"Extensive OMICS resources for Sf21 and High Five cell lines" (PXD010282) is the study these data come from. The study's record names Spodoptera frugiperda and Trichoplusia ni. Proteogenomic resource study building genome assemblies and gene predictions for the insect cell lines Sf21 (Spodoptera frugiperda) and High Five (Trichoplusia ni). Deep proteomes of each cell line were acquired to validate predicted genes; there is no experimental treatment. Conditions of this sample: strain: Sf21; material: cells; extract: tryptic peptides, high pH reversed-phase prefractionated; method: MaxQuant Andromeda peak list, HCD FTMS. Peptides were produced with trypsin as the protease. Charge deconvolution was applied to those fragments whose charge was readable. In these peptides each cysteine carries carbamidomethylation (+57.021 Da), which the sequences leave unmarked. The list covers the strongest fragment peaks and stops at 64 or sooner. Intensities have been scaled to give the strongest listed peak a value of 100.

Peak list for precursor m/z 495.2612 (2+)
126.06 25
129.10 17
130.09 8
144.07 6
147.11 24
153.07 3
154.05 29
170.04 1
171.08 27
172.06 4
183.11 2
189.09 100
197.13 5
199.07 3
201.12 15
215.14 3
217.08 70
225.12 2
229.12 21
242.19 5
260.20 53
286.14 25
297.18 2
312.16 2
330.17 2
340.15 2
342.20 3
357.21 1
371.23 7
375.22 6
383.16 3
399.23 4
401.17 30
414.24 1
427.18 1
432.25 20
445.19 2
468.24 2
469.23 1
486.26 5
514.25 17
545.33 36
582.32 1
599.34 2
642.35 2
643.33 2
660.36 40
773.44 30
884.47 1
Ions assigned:
ion	m/z
y1-H2O	129.10
y1-NH3	130.09
y1	147.11
a2	189.09
b2-H2O	199.07
internal ID-CO	201.12
b2	217.08
internal ID	229.12
y2-H2O	242.19
y2	260.20
internal DLG	286.14
b3-H2O	312.16
b3	330.17
internal IDL	342.20
y3-H2O	357.21
y3	375.22
internal IDLG	399.23
internal DLGD	401.17
y4-H2O	414.24
y4	432.25
b4	445.19
prec-H2O++	486.26
y5	545.33
y6-H2O	642.35
y6-NH3	643.33
y6	660.36
y7	773.44
y8-H2O	884.47
Best candidate: SEIDLGDIK (99%)
Mods: none
Formula: C42H72N10O17
Share of listed intensity explained: 78%
Bond coverage: 7 of 8
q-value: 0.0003
Observed mass: 988.508 Da
Residues the ladder does not order: S1-E2